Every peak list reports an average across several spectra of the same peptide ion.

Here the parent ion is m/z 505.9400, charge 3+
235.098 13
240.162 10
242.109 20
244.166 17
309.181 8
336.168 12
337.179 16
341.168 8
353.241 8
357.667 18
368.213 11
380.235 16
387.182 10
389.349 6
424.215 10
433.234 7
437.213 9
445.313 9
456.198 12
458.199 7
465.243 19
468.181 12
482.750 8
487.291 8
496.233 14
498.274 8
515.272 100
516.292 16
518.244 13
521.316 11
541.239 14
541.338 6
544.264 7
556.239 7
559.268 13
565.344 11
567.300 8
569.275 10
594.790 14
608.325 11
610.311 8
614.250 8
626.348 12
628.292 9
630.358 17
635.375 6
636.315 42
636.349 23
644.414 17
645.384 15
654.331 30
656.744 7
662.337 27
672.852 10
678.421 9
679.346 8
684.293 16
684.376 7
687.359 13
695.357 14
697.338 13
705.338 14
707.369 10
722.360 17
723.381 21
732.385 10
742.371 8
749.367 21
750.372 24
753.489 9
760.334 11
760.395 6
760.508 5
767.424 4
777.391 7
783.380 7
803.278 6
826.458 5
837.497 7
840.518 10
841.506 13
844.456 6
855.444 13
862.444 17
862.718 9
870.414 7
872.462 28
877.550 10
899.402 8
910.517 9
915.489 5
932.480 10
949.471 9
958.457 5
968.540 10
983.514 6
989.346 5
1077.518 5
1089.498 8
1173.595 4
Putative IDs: {"GPLGELSLSFPGDVK": "high"}
Modified residues: none | Formula: C69H110N16O22 | Backbone bonds with an ion: 5 of 14 | Order not fixed by the main ion series: G1-L6, P11-K15
Fragment matches: 240.16 [a3]; 387.18 [internal GELS]; 515.27 [y5]; 567.30 [b6]; 636.32 [b7-H2O]; 654.33 [b7]; 662.34 [y6]; 749.37 [y7]; 862.44 [y8]; 949.47 [y9]; 1173.60 [y11-H2O]

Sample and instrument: Sample origin: Zea mays. Peptide fragmentation: CID.